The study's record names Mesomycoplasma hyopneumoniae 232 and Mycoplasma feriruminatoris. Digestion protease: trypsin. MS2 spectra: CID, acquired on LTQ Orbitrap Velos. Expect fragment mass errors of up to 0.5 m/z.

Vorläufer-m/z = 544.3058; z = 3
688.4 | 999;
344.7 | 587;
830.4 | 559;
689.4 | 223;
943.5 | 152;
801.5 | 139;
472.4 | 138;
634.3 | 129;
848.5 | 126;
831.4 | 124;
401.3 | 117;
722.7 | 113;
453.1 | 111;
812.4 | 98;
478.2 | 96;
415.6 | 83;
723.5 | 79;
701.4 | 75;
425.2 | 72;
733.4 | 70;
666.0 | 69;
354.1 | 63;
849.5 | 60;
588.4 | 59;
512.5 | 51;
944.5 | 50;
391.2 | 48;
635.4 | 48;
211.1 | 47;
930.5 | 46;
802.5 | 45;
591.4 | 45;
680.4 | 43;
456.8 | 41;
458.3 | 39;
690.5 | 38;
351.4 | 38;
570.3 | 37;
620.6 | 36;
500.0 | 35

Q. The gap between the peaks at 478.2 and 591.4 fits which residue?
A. It works out to 113.2, which fits leucine or isoleucine (L/I) (residue mass 113.1).

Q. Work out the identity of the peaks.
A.
m/z 344.7: y6++
m/z 351.4: b7++
m/z 391.2: y3
m/z 401.3: y7++
m/z 415.6: b8++
m/z 456.8: y8-H2O++
m/z 472.4: b9++
m/z 478.2: y4
m/z 570.3: b6-H2O
m/z 588.4: b6
m/z 591.4: y5
m/z 688.4: y6
m/z 689.4: y6 M+1
m/z 701.4: b7
m/z 801.5: y7
m/z 802.5: y7 M+1
m/z 812.4: b8-H2O
m/z 830.4: b8
m/z 831.4: b8 M+1
m/z 930.5: y8
m/z 943.5: b9
m/z 944.5: b9 M+1

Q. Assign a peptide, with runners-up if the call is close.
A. TGSLTQLEIPLSFPK (confidence 99%)

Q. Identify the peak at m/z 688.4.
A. The ion at m/z 688.4 is y6, corresponding to the last 6 residues (PLSFPK), charge 1+.